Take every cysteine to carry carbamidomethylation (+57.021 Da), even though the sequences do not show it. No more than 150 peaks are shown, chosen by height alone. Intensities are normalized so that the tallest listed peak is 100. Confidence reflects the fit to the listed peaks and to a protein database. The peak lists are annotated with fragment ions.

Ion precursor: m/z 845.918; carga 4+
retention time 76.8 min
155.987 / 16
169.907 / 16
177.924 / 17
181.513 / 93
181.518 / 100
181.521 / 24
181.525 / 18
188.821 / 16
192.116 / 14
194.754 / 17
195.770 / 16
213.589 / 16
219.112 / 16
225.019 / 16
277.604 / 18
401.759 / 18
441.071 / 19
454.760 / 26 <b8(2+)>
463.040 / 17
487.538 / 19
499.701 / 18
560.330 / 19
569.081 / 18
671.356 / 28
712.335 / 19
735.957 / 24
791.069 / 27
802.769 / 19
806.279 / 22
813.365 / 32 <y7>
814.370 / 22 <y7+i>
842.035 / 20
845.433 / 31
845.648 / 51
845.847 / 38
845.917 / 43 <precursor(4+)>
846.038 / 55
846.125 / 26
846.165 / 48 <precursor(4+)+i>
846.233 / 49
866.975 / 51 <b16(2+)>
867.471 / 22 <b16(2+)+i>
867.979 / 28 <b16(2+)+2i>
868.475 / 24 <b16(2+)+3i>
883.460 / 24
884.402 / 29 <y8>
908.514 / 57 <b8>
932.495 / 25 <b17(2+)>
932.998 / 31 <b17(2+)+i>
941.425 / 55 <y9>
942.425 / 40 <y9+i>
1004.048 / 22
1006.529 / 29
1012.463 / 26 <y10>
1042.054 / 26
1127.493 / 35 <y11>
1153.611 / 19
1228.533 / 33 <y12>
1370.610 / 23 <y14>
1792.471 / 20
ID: IRVHTMAVPIVSELADMFAATDAGAMTTMMAK (fairly confident, 90%)
Calculated mass: 3379.6471 Da; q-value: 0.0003; Protein: COP-II coat subunit (CHLRE_02g091150v5, A0A2K3E191); Species: Chlamydomonas reinhardtii; Measured neutral mass: 3379.643 Da; Residues the ladder does not order: I1-V8, P9-D16, M26-K32

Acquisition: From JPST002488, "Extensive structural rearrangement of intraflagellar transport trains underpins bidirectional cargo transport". The analysed material came from Chlamydomonas reinhardtii. The study determines the structure of retrograde intraflagellar transport trains in Chlamydomonas cilia using cryo-electron tomography and in situ cross-linking mass spectrometry. Cilia from a temperature-sensitive dynein-2 mutant, shifted to the restrictive temperature to enrich retrograde trains, were cross-linked with DSSO during deciliation. Size-exclusion fractions of the digest were analysed by LC-MS in two independent preparations. Digest: trypsin. Acquisition was done on Orbitrap Eclipse.